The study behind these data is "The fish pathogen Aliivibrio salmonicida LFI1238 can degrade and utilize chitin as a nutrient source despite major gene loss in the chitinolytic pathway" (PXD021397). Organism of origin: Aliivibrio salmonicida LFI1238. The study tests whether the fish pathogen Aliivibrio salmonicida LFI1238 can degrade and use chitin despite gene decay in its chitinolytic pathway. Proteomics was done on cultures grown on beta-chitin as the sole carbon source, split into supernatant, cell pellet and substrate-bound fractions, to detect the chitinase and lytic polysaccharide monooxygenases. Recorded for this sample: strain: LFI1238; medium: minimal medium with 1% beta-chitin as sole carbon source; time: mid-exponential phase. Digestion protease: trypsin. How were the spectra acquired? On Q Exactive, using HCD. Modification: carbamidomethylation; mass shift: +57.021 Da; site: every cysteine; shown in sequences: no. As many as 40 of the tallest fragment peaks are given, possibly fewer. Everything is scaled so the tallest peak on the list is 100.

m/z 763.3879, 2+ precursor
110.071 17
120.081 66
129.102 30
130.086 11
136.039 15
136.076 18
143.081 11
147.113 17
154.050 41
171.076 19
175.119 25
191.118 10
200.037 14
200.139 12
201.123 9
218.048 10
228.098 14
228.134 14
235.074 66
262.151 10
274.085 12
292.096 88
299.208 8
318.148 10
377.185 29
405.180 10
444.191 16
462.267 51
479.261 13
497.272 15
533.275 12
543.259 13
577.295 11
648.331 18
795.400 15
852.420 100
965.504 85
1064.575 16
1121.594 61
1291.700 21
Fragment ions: 175.119 y1+, 262.151 y2+, 462.267 y4+, 577.295 y5+, 648.331 y6+, 795.400 y7+, 852.420 y8+, 965.504 y9+, 1064.575 y10+, 1121.594 y11+, 1291.700 y13+, 235.074 b2+, 292.096 b3+, 405.180 b4+, 171.076 b2-CH4SO+, 228.098 b3-CH4SO+, 274.085 b3-H2O+, 444.191 b5-H2O+, 497.272 b6-CH4SO+, 543.259 b6-H2O+, 377.185 a4+, 201.123 internal-SL, 228.134 internal-GLG, 318.148 internal-M(ox)GL, 120.081 imm F
What it could be:
* SM(ox)GLGVLGFADSLSR, 99%
Mods: oxidation on M2
Theoretical neutral mass: 1524.7606 Da
Matched intensity: 77%
Backbone bonds with an ion: 12 of 14
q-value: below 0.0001
From protein: UDP-N-acetylglucosamine 2-epimerase (VSAL_I0170, B6EPC7)
Order not shown by the fragments: S1-M2, S12-L13